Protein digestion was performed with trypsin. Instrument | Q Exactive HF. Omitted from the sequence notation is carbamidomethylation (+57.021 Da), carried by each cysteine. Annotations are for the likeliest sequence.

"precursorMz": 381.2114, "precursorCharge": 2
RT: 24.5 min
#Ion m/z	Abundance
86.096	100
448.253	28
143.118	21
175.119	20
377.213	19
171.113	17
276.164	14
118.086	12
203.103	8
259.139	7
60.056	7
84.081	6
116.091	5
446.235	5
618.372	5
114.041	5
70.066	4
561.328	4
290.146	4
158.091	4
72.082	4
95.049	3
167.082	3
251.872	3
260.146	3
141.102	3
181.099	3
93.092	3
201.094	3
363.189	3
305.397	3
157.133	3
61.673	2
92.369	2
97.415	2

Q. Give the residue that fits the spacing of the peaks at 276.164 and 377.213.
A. The gap amounts to 101.049; the matching residue is threonine (T) at residue mass 101.048.

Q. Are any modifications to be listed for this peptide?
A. No, nothing to report.

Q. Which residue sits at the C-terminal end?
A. R (arginine).

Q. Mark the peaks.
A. {"143.12": "a2", "175.12": "y1", "377.21": "y3", "171.11": "b2", "276.16": "y2", "259.14": "y2-NH3", "158.09": "y1-NH3", "72.08": "imm. V"}

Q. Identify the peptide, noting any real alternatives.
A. VADVTTR, 90%

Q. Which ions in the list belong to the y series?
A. y1, y2 and y3.

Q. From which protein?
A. Penicillin-binding protein 2x (pbp2x, A0A221ZU01), residues 366 to 372.